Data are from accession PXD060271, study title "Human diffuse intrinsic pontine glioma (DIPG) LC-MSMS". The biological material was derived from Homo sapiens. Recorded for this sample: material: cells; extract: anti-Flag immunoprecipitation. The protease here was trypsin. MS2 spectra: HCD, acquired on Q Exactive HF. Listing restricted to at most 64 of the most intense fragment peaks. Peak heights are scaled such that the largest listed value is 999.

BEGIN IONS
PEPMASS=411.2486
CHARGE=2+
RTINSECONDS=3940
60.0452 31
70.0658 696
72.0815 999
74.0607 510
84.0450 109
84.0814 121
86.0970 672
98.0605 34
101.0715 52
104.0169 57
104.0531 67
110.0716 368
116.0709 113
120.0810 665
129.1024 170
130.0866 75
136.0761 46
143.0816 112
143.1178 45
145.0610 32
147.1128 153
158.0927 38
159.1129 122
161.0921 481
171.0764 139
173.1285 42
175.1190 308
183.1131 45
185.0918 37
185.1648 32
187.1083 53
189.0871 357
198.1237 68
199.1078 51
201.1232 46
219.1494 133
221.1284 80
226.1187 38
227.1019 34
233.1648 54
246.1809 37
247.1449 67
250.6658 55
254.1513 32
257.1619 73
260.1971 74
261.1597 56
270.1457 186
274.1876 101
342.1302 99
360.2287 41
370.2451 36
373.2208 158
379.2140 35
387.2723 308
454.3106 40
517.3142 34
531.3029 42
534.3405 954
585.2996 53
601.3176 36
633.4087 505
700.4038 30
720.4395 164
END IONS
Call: TSVFLVR (prob. 99%)
Modifications: none
Theoretical neutral mass: 820.4807 Da
Precursor mass error: +2.4 ppm
Matched intensity: 67%
Backbone bonds with an ion: 6 of 6
Protein match: Gem-associated protein 5 (GEMIN5, Q8TEQ6)
Fragment annotation:
- imm. S, 60.0452
- imm. V, 72.0815
- a1, 74.0607
- imm. L/I, 86.0970
- imm. F, 120.0810
- y1-17, 158.0927
- SV-28 internal, 159.1129
- a2, 161.0921
- b2-18, 171.0764
- y1, 175.1190
- SV internal, 187.1083
- b2, 189.0871
- VF-28 internal, 219.1494
- FL-28 internal, 233.1648
- VF internal, 247.1449
- y2-17, 257.1619
- FL internal, 261.1597
- b3-18, 270.1457
- y2, 274.1876
- VFL internal, 360.2287
- y3-17, 370.2451
- y3, 387.2723
- y4-17, 517.3142
- y4, 534.3405
- y5, 633.4087
- y6, 720.4395